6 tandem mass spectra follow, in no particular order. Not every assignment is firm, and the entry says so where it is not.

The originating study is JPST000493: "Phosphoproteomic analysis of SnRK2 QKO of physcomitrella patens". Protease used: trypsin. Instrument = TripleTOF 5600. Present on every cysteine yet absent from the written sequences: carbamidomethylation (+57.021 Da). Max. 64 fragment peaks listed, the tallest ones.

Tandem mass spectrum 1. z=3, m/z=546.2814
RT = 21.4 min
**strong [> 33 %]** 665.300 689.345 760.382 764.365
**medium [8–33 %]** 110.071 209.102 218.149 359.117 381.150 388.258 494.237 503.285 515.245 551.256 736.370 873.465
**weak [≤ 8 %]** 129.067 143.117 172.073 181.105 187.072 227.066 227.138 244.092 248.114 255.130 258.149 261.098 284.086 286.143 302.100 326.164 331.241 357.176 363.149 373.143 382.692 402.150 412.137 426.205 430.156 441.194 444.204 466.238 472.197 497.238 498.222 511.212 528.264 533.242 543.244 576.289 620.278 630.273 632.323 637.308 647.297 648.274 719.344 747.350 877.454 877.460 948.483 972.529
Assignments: 110.07 -> imm. H, 129.07 -> internal AG, 172.07 -> internal GN, 181.11 -> a(2), 187.07 -> internal GE, 209.10 -> b(2), 218.15 -> y(2), 244.09 -> internal AGD, 248.11 -> b(3)-H2O, 284.09 -> internal GED-H2O, 302.10 -> internal GED, 357.18 -> internal AGDL, 359.12 -> internal GEDG, 381.15 -> b(4), 382.69 -> b(8)++, 388.26 -> y(4), 466.24 -> b(10)-NH3++, 494.24 -> b(5), 503.29 -> y(5), 533.24 -> b(6)-H2O, 551.26 -> b(6), 632.32 -> y(6), 637.31 -> a(7), 647.30 -> b(7)-H2O, 648.27 -> b(7)-NH3, 665.30 -> b(7), 689.35 -> y(7), 736.37 -> a(8), 747.35 -> b(8)-NH3, 760.38 -> y(8), 764.37 -> b(8), 873.47 -> y(9), 877.45 -> b(9), 948.48 -> b(10), 972.53 -> y(10)
Candidate: HAGDLGNVIAGEDGIAK - 0.99
Chemical formula: C69H113N21O25
Precursor mass error: +0.4 ppm
Measured neutral mass: 1635.822 Da

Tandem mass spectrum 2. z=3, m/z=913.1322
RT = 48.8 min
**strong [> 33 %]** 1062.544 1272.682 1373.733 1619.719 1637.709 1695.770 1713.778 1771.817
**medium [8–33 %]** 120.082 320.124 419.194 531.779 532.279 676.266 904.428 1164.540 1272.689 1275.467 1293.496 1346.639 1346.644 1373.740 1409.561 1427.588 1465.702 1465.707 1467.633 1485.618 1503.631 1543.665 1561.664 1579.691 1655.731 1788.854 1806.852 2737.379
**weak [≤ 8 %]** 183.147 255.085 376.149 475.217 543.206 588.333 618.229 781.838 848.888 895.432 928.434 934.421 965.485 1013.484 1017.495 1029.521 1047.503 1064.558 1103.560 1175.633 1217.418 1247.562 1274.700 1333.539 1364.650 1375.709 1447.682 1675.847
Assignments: 120.08 -> imm. F, 320.12 -> b(3), 376.15 -> internal PYD, 419.19 -> b(4), 475.22 -> internal PYDV, 531.78 -> y(9)++, 532.28 -> b(5), 588.33 -> y(5), 965.49 -> y(8), 1017.50 -> b(10)-H2O, 1062.54 -> y(9), 1103.56 -> y(20)++, 1164.54 -> b(11), 1175.63 -> y(10), 1247.56 -> b(12)-H2O, 1272.68 -> y(11), 1346.64 -> b(13)-H2O, 1364.65 -> b(13), 1373.73 -> y(12), 1447.68 -> b(14)-H2O, 1465.71 -> b(14), 1675.85 -> b(16), 2737.38 -> precursor
Candidate: DGFVLDSSTLETVTPIPYDVVNDLK - 0.90
Chemical formula: C123H193N27O43
Precursor mass error: +0.1 ppm
Measured neutral mass: 2736.375 Da

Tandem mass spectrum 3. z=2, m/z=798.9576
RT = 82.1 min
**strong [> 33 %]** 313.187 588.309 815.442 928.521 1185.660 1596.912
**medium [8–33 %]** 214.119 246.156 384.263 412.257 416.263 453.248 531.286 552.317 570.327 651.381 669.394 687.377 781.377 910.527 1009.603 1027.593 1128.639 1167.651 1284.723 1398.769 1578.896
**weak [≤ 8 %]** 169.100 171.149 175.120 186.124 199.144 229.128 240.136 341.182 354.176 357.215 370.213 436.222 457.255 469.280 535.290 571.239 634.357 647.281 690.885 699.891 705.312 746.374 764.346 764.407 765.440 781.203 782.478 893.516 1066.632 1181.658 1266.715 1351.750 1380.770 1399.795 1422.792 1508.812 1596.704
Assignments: 171.15 -> a(2), 175.12 -> y(1), 186.12 -> internal VN-CO, 199.14 -> b(2), 214.12 -> internal VN, 229.13 -> y(2)-NH3, 246.16 -> y(2), 313.19 -> b(3), 357.22 -> internal VGTV, 384.26 -> a(4), 412.26 -> b(4), 416.26 -> y(4), 469.28 -> b(5), 531.29 -> y(5), 552.32 -> b(6)-H2O, 570.33 -> b(6), 588.31 -> y(6), 634.36 -> y(13)-NH3++, 651.38 -> b(7)-H2O, 669.39 -> b(7), 687.38 -> y(7), 690.89 -> y(14)-H2O++, 699.89 -> y(14)++, 765.44 -> b(8)-NH3, 782.48 -> b(8), 815.44 -> y(8), 893.52 -> b(9)-NH3, 910.53 -> b(9), 928.52 -> y(9), 1009.60 -> b(10), 1027.59 -> y(10), 1066.63 -> b(11), 1128.64 -> y(11), 1167.65 -> y(12)-H2O, 1181.66 -> b(12), 1185.66 -> y(12), 1266.72 -> y(13)-H2O, 1284.72 -> y(13), 1351.75 -> b(14), 1380.77 -> y(14)-H2O, 1398.77 -> y(14), 1422.79 -> b(15), 1596.91 -> precursor
Candidate: VVNVGTVLQVGDGIAR - 0.99
Chemical formula: C69H121N21O22
Precursor mass error: +0.7 ppm
Measured neutral mass: 1595.901 Da

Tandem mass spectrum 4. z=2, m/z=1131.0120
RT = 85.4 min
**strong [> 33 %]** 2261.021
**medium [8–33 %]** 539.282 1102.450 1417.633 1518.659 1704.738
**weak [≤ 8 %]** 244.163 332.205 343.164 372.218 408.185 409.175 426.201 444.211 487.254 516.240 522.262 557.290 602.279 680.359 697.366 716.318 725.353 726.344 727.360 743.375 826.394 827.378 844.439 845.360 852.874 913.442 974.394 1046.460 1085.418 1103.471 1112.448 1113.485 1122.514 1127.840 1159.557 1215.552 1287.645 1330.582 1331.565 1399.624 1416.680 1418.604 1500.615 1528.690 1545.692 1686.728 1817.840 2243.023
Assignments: 244.16 -> y(2), 343.16 -> b(3), 372.22 -> y(3), 426.20 -> b(4)-H2O, 444.21 -> b(4), 487.25 -> y(4), 539.28 -> b(5)-H2O, 557.29 -> b(5), 602.28 -> y(5), 716.32 -> y(7), 725.35 -> b(6)-H2O, 726.34 -> b(6)-NH3, 743.38 -> b(6), 826.39 -> b(7)-H2O, 827.38 -> b(7)-NH3, 845.36 -> y(8), 852.87 -> y(15)++, 913.44 -> b(8)-H2O, 974.39 -> y(9), 1046.46 -> b(9), 1085.42 -> y(10)-NH3, 1102.45 -> y(10), 1122.51 -> precursor-NH3++, 1159.56 -> b(10), 1215.55 -> y(11), 1287.65 -> b(11), 1330.58 -> y(12), 1399.62 -> b(12)-NH3, 1416.68 -> b(12), 1417.63 -> y(13), 1518.66 -> y(14), 1528.69 -> b(13)-NH3, 1545.69 -> b(13), 1686.73 -> y(15)-H2O, 1704.74 -> y(15), 1817.84 -> y(16), 2261.02 -> precursor
Candidate: DNLTLWTSDLQEEGGDDQPK - 0.99
Chemical formula: C95H145N25O39
Precursor mass error: -1.6 ppm
Measured neutral mass: 2260.009 Da

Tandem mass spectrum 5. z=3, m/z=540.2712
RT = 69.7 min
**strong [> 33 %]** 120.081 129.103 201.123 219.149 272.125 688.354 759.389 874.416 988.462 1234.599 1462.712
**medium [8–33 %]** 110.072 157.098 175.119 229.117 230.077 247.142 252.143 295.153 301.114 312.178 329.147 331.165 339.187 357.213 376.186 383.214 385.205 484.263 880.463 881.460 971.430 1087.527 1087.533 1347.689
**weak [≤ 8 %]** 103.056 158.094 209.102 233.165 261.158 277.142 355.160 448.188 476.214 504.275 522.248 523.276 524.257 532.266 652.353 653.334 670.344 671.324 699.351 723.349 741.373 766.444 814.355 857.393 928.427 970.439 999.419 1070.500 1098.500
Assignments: 110.07 -> imm. H, 120.08 -> imm. F, 129.10 -> a(2), 157.10 -> b(2), 158.09 -> y(1)-NH3, 175.12 -> y(1), 201.12 -> internal DI-CO, 209.10 -> internal AH, 219.15 -> internal FV-CO, 229.12 -> internal DI, 230.08 -> internal ND, 233.17 -> internal IF-CO, 247.14 -> internal FV, 261.16 -> internal IF, 272.13 -> b(3), 295.15 -> y(2)-NH3, 301.11 -> internal NDA, 312.18 -> y(2), 329.15 -> internal VND, 357.21 -> a(4), 376.19 -> internal DIF, 383.21 -> y(3), 385.21 -> b(4), 476.21 -> internal FVND, 484.26 -> y(4), 523.28 -> y(5)-H2O, 524.26 -> y(5)-NH3, 670.34 -> y(6)-H2O, 671.32 -> y(6)-NH3, 688.35 -> y(6), 723.35 -> y(13)-NH3++, 741.37 -> y(7)-H2O, 759.39 -> y(7), 857.39 -> y(8)-NH3, 874.42 -> y(8), 970.44 -> y(9)-H2O, 971.43 -> y(9)-NH3, 988.46 -> y(9), 1070.50 -> y(10)-NH3, 1087.53 -> y(10), 1234.60 -> y(11), 1347.69 -> y(12), 1462.71 -> y(13)
Candidate: GVDIFVNDAFGTAHR - 0.99
Chemical formula: C72H107N21O22
Precursor mass error: +1.1 ppm
Measured neutral mass: 1617.792 Da

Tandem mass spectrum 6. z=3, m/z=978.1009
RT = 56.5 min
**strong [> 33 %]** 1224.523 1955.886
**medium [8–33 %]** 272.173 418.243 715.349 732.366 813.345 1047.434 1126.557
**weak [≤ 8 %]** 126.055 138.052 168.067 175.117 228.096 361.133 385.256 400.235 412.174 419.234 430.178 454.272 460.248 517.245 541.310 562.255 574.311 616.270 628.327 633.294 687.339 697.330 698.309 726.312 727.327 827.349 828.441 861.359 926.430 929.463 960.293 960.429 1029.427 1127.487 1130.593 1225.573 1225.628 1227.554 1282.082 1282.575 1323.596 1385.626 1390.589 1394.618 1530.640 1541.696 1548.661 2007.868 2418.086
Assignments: 175.12 -> y(1), 272.17 -> y(2), 361.13 -> internal SASD, 385.26 -> y(3), 454.27 -> y(4)-H3PO4, 541.31 -> y(5)-H3PO4, 562.26 -> y(10)-NH3++, 698.31 -> b(9), 726.31 -> y(6), 813.35 -> y(7), 827.35 -> b(10), 926.43 -> y(8), 1029.43 -> b(12)-H2O, 1047.43 -> b(12), 1227.55 -> y(11), 1385.63 -> y(13)
Candidate: VGAGDGPSGEGYPSSASASASDVLSSSS[Phospho]LPR - 0.65; else VGAGDGPSGEGYPSSASASASDVLSSS[Phospho]SLPR - 0.20; else VGAGDGPSGEGYPSSASASASDVLSS[Phospho]SSLPR - 0.05
The doubt is over which residue is modified.
Measured neutral mass: 2931.281 Da